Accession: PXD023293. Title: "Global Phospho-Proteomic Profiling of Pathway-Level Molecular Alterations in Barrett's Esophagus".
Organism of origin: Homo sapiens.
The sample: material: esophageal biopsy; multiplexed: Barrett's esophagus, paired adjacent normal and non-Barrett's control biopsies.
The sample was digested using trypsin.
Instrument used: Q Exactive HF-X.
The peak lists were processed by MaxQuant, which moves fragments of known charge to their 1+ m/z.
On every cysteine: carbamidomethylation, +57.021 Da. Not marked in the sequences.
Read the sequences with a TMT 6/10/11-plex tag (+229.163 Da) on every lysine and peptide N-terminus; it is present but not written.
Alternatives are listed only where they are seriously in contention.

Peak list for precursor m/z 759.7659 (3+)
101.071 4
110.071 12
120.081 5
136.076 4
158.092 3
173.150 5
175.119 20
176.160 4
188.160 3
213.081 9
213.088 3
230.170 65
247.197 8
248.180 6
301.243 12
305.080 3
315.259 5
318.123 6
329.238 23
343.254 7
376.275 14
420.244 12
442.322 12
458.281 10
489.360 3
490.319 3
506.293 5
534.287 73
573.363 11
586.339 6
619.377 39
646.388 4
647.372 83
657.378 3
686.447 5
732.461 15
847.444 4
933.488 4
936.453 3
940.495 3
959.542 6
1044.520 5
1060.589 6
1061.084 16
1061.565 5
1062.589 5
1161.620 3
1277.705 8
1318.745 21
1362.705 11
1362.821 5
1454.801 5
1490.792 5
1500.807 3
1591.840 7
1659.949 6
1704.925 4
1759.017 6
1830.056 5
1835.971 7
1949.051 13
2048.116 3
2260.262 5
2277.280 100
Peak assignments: 175.119 y1+ +R, 847.444 y8+, 1318.745 y10+ +NK, 1490.792 y12+ +GD, 1591.840 y13+ +T, 1704.925 y14+ +I, 1835.971 y15+ +M, 1949.051 y16+ +I, 329.238 b1+ +V, 442.322 b2+ +I, 573.363 b3+ +M, 686.447 b4+ +I, 959.542 b7+ +TGD, 1659.949 b12+, 1759.017 b13+ +V, 1830.056 b14+ +A, 158.092 y1-NH3+, 318.123 y2-NH3+, 301.243 a1+, 2277.280 precursor+, 230.170 tag ion
Peptide call: VIMITGDNKGTAVAICR
Confidence: 99%
Calculated mass: 2276.2750 Da
Bond coverage: 11 of 16
Species: Homo sapiens
Residues the ladder does not order: G6-D7, N8-K9, G10-A12, I15-C16